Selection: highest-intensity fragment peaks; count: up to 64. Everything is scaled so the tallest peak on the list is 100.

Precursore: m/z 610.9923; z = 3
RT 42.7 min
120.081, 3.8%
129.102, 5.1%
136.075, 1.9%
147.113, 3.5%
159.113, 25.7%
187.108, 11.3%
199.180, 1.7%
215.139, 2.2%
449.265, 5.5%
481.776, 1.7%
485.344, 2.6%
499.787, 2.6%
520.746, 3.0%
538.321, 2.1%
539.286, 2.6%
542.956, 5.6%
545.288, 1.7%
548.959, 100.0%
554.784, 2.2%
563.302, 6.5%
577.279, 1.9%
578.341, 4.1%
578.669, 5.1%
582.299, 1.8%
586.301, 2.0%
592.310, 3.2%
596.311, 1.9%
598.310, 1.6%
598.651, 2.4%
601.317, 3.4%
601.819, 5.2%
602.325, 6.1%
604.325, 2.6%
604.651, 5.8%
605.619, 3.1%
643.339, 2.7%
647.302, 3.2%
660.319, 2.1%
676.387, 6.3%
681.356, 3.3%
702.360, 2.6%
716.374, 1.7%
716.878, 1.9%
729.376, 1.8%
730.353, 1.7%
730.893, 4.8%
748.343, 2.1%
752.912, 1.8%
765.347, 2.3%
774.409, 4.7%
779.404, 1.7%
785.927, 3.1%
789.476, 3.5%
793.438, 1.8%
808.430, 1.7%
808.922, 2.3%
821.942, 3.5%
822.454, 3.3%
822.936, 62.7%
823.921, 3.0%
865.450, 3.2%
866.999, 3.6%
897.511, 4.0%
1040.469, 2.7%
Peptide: SVPSVSFETPEWPIKK [secure]
Mods: none; Backbone bonds with an ion: 8 of 15; Order not fixed by the main ion series: S1-V2, S6-E8, P10-W12, P13-K15
Ion assignments: immonium F (120.081); y1-H2O (129.102); y1 (147.113); a2 (159.113); b2 (187.108); y7²⁺ (449.265); y4 (485.344); y8²⁺ (499.787); b6-H2O (539.286); y14³⁺ (548.959); internal PSVSFE (647.302); y11²⁺ (681.356); y12²⁺ (730.893); y13²⁺ (774.409); y14²⁺ (822.936); y7 (897.511)

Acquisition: Sample details: run type: standard. Which fragmentation method? HCD. Source: synthetic peptides.